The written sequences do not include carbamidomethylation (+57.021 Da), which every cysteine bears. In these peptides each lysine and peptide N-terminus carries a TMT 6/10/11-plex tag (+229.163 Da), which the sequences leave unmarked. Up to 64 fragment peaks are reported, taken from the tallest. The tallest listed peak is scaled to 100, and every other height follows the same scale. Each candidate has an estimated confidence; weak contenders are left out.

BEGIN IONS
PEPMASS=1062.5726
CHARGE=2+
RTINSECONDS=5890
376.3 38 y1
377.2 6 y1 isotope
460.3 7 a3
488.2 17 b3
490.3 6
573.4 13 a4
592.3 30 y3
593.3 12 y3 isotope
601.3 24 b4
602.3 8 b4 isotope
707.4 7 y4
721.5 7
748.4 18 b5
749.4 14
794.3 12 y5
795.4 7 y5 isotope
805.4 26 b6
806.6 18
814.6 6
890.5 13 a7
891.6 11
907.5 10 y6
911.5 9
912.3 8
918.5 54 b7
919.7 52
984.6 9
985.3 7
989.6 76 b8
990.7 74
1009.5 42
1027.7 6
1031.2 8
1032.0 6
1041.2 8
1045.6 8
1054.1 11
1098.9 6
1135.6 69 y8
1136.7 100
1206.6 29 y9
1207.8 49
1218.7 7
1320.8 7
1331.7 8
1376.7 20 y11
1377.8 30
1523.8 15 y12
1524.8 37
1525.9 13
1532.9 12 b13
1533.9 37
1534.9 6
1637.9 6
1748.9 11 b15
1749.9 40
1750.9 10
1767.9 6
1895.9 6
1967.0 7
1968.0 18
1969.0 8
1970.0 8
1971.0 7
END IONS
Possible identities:
* GNSIFGLAPMLSDTDK | very high, 99%
Precursor error: -1.5 ppm | Matched intensity: 42% | Bond coverage: 11 of 15 | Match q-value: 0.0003 | Protein's organism: Homo sapiens | Precursor neutral mass: 2123.131 Da | Residues the ladder does not order: G1-S3, P9-M10, T14-D15

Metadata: The sample originates from Homo sapiens. The sample: material: bronchoalveolar lavage fluid supernatant; mixed groups: active TB pretreatment and end of treatment in one TMT set; extract: albumin and IgG depleted, C18 StageTip fractionated peptides; fraction: fraction 7. enzyme=trypsin. Spectra from Orbitrap Fusion Lumos, fragmentation method CID. Fragment m/z values are accurate only to about 0.5.